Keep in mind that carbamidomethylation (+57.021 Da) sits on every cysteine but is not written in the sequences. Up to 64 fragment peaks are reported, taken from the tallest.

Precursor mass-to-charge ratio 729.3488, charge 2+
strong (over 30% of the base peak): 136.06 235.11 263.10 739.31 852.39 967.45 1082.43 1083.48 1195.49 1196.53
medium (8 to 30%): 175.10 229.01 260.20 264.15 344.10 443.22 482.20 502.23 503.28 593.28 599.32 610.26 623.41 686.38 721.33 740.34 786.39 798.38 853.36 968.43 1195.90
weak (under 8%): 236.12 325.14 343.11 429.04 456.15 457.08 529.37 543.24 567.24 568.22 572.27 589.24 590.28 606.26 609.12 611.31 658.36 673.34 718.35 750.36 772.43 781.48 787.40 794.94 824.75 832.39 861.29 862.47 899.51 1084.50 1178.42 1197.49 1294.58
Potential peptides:
  YVLDDIEQGSYR (prob. 99%)
Mods: none
Elemental formula: C64H96N16O23
Mass error: -0.3 ppm
Explained intensity: 56%
Bonds covered: 9 of 11
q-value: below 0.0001
Organism: Trichodesmium erythraeum
Order not shown by the fragments: G9-Y11
Peak annotations:
175.10 → y1
235.11 → a2
263.10 → b2
482.20 → y4
593.28 → y5-NH3
606.26 → b5
610.26 → y5
611.31 → y5 isotope
739.31 → y6
740.34 → y6 isotope
852.39 → y7
853.36 → y7 isotope
967.45 → y8
968.43 → y8 isotope
1082.43 → y9
1083.48 → y9 isotope
1178.42 → y10-NH3
1195.49 → y10
1294.58 → y11

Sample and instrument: In terms of species, the sample is from Trichodesmium erythraeum IMS101. Conditions of this sample: strain: IMS101. Digestion was done with trypsin. Acquisition instrument: Orbitrap Fusion. MS2 resolution: low (0.5 m/z tolerance).